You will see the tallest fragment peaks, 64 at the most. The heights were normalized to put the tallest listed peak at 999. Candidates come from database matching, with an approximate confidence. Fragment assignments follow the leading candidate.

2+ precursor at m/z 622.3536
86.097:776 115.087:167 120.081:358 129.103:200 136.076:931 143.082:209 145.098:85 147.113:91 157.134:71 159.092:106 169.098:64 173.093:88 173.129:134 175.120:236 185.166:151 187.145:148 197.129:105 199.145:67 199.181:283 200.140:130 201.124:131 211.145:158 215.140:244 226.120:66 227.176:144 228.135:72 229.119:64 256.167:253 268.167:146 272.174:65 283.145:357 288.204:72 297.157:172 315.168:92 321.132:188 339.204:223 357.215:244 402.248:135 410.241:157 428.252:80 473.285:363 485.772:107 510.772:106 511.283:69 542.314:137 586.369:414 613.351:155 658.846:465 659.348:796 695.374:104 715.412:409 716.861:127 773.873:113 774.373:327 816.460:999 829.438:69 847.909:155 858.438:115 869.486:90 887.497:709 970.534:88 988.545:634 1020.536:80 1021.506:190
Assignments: y1 = 175.120 | y2 = 288.204 | y3 = 402.248 | y4 = 473.285 | y5 = 586.369 | y6 = 715.412 | y7 = 816.460 | y8 = 887.497 | y9 = 988.545 | b2 = 143.082 | b3 = 256.167 | b4 = 357.215 | b5 = 428.252 | y8-H2O = 869.486 | y9-H2O = 970.534 | y9-H2O^2+ = 485.772 | y10-H2O^2+ = 542.314 | b4-H2O = 339.204 | b5-H2O = 410.241 | a2 = 115.087 | precursor-H2O^2+ = 613.351 | int TA-CO = 145.098 | int TA = 173.093 | int LT-CO = 187.145 | int LT-H2O = 197.129 | int NL-CO = 200.140 | int LT = 215.140 | int NL = 228.135 | imm. L/I = 86.097
Likeliest peptide: AALTATEIANLR (99%)
Calculated monoisotopic mass: 1242.6932 Da
Error: -0.4 ppm
Share of listed intensity explained: 53%
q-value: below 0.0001
Measured neutral mass: 1242.693 Da

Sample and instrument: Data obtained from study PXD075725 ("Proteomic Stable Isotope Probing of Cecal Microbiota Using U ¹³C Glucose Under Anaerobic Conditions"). Sample details: organism: mouse cecal microbiota; treatment: 100% U-13C glucose labelling; medium: deoxygenated M9 medium with 0.3 g/L sodium thioglycolate; setting: anaerobic incubation. Digestion of the proteins employed trypsin. The peptide ions were fragmented by HCD; the mass spectrometer was Orbitrap Fusion Lumos.